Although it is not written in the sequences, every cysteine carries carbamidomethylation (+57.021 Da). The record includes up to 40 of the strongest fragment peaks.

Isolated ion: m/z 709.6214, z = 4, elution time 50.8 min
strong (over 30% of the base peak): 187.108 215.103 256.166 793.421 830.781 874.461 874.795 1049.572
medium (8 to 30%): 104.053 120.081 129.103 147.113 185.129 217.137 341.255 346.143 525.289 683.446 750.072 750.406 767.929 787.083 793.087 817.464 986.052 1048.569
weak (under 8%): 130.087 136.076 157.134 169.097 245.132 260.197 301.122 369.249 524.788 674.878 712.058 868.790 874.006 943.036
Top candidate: DVMLENYSHLVSVGYDTTKPNVIIK (confidence 99%)
Modifications: none; Theoretical neutral mass: 2834.4524 Da; From protein: RB-associated KRAB zinc finger protein (RBAK, Q9NYW8); Species: Homo sapiens; Observed mass: 2834.456 Da; Order not shown by the fragments: D1-V2, S8-H9, S12-V13, G14-K19, P20-I23
Fragment annotation: immonium M 104.053, y1-18 129.103, y1-17 130.087, immonium Y 136.076, y1 147.113, a2 187.108, b2 215.103, internal ML-28 217.137, internal ML 245.132, y2 260.197, b3 346.143, y12^2+ 674.878, y6 683.446, y19^3+ 712.058, y20^3+ 750.072, y20^3+ isotope 750.406, y14^2+ 767.929, y21^3+ 793.087, y21^3+ isotope 793.421, y15^2+ 817.464, y22^3+ 830.781, y16^2+ 874.006, y23^3+ 874.461, y23^3+ isotope 874.795, y18^2+ 986.052

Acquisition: Taxon: Homo sapiens. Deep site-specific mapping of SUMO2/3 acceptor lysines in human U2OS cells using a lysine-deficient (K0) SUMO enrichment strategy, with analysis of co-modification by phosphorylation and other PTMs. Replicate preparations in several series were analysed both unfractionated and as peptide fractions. Conditions of this sample: strain: U2OS; material: cells; method: Q Exactive HF; fraction: F5. Enzyme used for proteolysis: trypsin. These are HCD spectra.